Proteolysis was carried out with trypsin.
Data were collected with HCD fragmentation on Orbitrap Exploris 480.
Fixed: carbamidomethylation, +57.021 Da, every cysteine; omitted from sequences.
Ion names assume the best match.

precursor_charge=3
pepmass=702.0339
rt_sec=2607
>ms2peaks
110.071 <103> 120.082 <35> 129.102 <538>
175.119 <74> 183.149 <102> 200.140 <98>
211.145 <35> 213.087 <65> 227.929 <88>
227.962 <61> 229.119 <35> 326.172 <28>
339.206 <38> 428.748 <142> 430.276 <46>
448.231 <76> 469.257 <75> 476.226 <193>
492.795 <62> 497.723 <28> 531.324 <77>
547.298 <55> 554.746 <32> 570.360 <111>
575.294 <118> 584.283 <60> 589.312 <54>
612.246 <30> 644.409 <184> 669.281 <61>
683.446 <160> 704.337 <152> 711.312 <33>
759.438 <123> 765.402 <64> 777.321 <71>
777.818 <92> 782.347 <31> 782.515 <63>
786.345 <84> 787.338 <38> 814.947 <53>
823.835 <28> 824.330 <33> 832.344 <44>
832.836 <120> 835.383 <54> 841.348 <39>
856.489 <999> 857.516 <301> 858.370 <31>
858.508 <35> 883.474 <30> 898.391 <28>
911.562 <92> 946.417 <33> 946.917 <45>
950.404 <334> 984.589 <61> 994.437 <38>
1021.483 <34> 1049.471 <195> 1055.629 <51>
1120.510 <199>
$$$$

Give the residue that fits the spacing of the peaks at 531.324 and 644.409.
A difference of 113.085 is observed; it matches leucine or isoleucine (L/I), residue mass 113.084.

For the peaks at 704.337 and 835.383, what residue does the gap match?
Gap 131.046: methionine (M), residue mass 131.040.

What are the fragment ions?
175.119 → y1
430.276 → y4
531.324 → y5
644.409 → y6
759.438 → y7
856.489 → y8
428.748 → y8++
984.589 → y9
492.795 → y9++
1055.629 → y10
765.402 → y14++
814.947 → y15++
883.474 → y16++
589.312 → y16+++
476.226 → b4
575.294 → b5
704.337 → b6
835.383 → b7
950.404 → b8
1049.471 → b9
1120.510 → b10
448.231 → a4
547.298 → a5
1021.483 → a9
200.140 → int. AK
213.087 → int. PD
229.119 → int. VE
326.172 → int. PDL
110.071 → imm. H

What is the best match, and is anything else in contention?
[Gln->pyro-Glu]-QQVHVEMDVAKPDLTAALR
Conf.: 99%